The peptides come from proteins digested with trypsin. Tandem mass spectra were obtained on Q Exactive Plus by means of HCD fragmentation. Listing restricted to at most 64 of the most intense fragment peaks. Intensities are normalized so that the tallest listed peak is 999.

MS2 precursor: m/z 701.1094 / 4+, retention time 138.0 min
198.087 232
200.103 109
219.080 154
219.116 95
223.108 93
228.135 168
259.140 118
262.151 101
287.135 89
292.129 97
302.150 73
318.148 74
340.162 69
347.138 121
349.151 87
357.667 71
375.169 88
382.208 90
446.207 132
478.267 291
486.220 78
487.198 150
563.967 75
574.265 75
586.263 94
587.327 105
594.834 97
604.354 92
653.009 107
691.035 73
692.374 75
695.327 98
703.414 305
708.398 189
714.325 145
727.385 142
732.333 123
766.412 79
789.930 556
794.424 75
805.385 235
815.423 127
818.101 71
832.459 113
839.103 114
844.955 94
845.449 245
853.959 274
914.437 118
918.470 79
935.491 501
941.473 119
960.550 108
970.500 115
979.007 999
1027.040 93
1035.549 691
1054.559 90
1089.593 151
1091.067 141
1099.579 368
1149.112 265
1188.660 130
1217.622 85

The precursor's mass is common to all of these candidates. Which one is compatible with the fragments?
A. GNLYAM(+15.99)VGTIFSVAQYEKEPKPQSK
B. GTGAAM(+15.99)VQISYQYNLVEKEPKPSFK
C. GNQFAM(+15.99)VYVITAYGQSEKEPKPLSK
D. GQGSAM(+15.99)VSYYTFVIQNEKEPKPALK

B (GTGAAM(+15.99)VQISYQYNLVEKEPKPSFK).

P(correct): 0.99
Assigned peaks:
  198.087 b3-H2O
  200.103 GAA internal
  219.080 AM(+15.99) internal
  228.135 VQ internal
  259.140 a4
  287.135 b4
  292.129 YQ internal
  318.148 AM(+15.99)V internal
  340.162 b5-H2O
  347.138 GAAM(+15.99) internal
  375.169 M(+15.99)VQ internal
  446.207 AM(+15.99)VQ internal
  478.267 y4
  487.198 b6-H2O
  586.263 b7-H2O
  594.834 y10++
  653.009 y16+++
  703.414 y6
  708.398 y12++
  714.325 b8-H2O
  732.333 b8
  766.412 y19+++
  789.930 y13++
  815.423 y20+++
  832.459 y7
  839.103 y21+++
  844.955 y14-H2O++
  845.449 y14-NH3++
  853.959 y14++
  914.437 b10-H2O
  935.491 y15++
  960.550 y8
  970.500 y16-NH3++
  979.007 y16++
  1027.040 y17-NH3++
  1035.549 y17++
  1089.593 y9
  1091.067 y18-NH3++
  1099.579 y18++
  1149.112 y19++
  1188.660 y10
Probable co-eluting peptide: NAYLDFFKEQK, charge 2, m/z 701.85; its peaks: b3 349.151, y7 941.473, y8 1054.559, y9 1217.622